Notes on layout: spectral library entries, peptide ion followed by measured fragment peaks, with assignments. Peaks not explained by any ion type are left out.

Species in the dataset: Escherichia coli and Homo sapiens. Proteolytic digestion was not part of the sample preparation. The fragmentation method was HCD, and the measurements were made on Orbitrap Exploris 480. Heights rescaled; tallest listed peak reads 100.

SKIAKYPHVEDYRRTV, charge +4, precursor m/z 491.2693
- ion at 347.704, 100 <y5++>
- ion at 636.329, 90 <y10++>
- ion at 717.861, 45 <y11++>
- ion at 216.134, 30 <b2>
- ion at 781.909, 22 <y12++>
- ion at 817.426, 21 <y13++>
- ion at 587.801, 17 <y9++>
- ion at 582.984, 15 <y14+++>
- ion at 200.139, 14 <AK internal>
- ion at 634.836, 12 <b11++>
- ion at 545.286, 12 <y13+++>
- ion at 519.273, 11 <y8++>
- ion at 578.253, 10 <PHVED internal>
- ion at 329.219, 9 <b3>
- ion at 136.076, 9 <imm(Y)>
- ion at 157.134, 8 <IA-CO internal>
- ion at 476.288, 8 <IAKY internal>
- ion at 110.071, 7 <imm(H)>
- ion at 198.124, 7 <b2-H2O>
- ion at 521.609, 7 <y12+++>
- ion at 311.209, 6 <b3-H2O>
- ion at 235.119, 6 <PH internal>
- ion at 363.203, 6 <AKY internal>
- ion at 201.123, 6 <y2-H2O>
- ion at 185.129, 5 <IA internal>
- ion at 424.554, 4 <y10+++>
Estimated confidence: 99%

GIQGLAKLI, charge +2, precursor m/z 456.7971
- ion at 143.118, 100 <a2>
- ion at 200.139, 29 <AK internal>
- ion at 171.113, 29 <b2>
- ion at 614.423, 22 <y6>
- ion at 373.281, 21 <y3>
- ion at 725.458, 20 <y7-NH3>
- ion at 132.102, 19 <y1>
- ion at 444.319, 17 <y4>
- ion at 299.171, 15 <b3>
- ion at 245.186, 11 <y2>
- ion at 781.492, 9 <b8>
- ion at 282.145, 8 <b3-NH3>
- ion at 742.481, 7 <y7>
- ion at 313.224, 7 <LAK internal>
- ion at 186.087, 6 <QG internal>
- ion at 370.246, 6 <GLAK internal>
- ion at 356.192, 5 <b4>
- ion at 426.308, 5 <y4-H2O>
- ion at 242.150, 5 <IQ internal>
- ion at 540.313, 4 <b6>
- ion at 557.403, 4 <y5>
- ion at 441.279, 3 <a5>
- ion at 469.275, 3 <b5>
Estimated confidence: 99%